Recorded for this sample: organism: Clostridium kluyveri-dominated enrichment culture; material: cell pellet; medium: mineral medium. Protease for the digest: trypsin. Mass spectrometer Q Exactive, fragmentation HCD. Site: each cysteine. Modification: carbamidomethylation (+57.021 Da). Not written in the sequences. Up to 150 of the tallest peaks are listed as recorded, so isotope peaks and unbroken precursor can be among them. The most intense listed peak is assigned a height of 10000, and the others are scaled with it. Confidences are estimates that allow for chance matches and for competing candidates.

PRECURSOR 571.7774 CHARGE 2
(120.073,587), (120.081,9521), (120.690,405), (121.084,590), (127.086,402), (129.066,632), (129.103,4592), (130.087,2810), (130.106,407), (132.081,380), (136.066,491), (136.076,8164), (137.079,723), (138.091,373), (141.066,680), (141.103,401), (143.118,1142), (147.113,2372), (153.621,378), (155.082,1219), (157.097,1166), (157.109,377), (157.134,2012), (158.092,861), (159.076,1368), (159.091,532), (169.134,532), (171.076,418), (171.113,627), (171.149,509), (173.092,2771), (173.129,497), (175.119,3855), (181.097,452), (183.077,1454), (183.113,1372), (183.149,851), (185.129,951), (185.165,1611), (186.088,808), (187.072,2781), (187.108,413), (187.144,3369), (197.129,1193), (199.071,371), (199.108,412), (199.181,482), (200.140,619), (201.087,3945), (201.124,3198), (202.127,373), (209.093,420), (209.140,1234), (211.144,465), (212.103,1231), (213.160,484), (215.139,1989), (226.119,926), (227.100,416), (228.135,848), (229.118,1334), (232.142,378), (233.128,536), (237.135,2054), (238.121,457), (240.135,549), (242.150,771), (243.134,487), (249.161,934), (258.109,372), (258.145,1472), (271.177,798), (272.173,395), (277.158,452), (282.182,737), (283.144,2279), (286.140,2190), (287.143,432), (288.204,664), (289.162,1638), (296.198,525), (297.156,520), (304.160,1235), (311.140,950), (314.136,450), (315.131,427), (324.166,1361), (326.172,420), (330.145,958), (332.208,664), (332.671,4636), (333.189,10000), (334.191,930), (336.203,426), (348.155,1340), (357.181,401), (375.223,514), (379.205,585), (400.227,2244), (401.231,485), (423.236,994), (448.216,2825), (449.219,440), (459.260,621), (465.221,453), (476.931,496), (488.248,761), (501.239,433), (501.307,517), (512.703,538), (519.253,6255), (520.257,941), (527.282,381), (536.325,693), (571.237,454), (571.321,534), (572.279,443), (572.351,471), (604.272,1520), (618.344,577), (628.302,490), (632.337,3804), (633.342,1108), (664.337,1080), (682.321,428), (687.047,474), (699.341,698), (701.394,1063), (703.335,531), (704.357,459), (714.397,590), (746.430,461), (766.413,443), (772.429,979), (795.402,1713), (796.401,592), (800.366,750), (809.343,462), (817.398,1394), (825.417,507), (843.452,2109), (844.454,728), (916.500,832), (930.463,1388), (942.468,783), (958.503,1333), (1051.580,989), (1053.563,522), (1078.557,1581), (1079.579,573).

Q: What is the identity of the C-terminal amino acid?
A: Residue: arginine (R).

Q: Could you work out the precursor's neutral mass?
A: It is 1141.540 Da, since (m/z − 1.00728) × 2 gives that value.

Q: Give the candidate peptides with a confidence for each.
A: {"EAFYIAN[Deamidated]TGR": "near certain"}

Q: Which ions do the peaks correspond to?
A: [(120.081, "imm F"), (121.084, "imm F 13C"), (136.076, "imm Y"), (137.079, "imm Y 13C"), (157.109, "y1-H2O"), (158.092, "y1-NH3"), (173.092, "a2"), (175.119, "y1"), (183.077, "b2-H2O"), (201.087, "b2"), (232.142, "y2"), (330.145, "b3-H2O"), (333.189, "y3"), (334.191, "y3 13C"), (348.155, "b3"), (448.216, "y4"), (449.219, "y4 13C"), (501.239, "y5-H2O"), (519.253, "y5"), (520.257, "y5 13C"), (632.337, "y6"), (633.342, "y6 13C"), (795.402, "y7"), (796.401, "y7 13C"), (942.468, "y8")]